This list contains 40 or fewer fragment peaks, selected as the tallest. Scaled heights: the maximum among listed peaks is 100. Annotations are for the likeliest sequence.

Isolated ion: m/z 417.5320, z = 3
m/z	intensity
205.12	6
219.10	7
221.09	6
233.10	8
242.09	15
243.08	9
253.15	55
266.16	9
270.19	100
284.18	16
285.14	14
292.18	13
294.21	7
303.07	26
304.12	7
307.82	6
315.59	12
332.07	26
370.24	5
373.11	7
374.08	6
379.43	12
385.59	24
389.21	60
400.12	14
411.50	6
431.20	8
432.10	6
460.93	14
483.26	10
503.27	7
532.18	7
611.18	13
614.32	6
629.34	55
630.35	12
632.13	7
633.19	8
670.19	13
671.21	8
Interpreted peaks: 389.21 -> y3 | 633.19 -> y5
Ranked matches:
1. M(ox)EVELEDIEK, 85%
Formula: C52H87N11O22S; Theoretical neutral mass: 1249.5748 Da; Mass error: -0.5 ppm; Cleavages seen: 2 of 9; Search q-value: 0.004; Protein: PD-(D/E)XK nuclease-like domain-containing protein (J5227_02825, A0A8I1WEF7); Residues: 195-204; Protein's organism: Bacillus subtilis; Order not shown by the fragments: M1-L5, E6-D7, I8-K10

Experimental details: This one is from Bacillus subtilis subsp. subtilis NCIB 3610 = ATCC 6051 = DSM 10. Recorded for this sample: strain: NCIB 3610; material: pellicle biofilm cells; time: 28 h. Digestion protease: trypsin. Peptides were fragmented with HCD. Fragment m/z values are accurate only to about 0.5.